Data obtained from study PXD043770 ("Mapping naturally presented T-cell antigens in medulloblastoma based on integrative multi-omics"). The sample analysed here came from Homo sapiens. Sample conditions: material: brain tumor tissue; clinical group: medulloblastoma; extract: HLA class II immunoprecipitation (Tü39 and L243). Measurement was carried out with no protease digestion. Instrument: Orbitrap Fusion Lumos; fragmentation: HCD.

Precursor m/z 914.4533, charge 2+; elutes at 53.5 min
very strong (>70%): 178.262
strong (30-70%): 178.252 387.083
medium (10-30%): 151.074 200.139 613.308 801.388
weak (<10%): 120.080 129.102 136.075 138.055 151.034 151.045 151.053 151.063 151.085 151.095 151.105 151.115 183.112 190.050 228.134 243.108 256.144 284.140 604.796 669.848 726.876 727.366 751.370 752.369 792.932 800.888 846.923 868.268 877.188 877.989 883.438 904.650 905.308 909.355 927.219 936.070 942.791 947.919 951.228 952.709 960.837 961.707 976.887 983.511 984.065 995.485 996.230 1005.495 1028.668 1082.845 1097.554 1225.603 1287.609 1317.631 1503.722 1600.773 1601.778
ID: NLPWGYKHTLNQIDE (90%)
Molecular formula: C83H122N22O25; Mass error: -1.7 ppm; Share of listed intensity explained: 20%; Backbone bonds with an ion: 5 of 14; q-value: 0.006; Precursor neutral mass: 1826.892 Da
Annotation: Imm-Y at 136.075; a2+ at 200.139; b2+ at 228.134; b12++ at 726.876; y12++ at 752.369; y13++ at 800.888; y13++ isotope at 801.388; b9+ at 1097.554; y11+ at 1317.631; y12+ at 1503.722; y13+ at 1600.773; y13+ isotope at 1601.778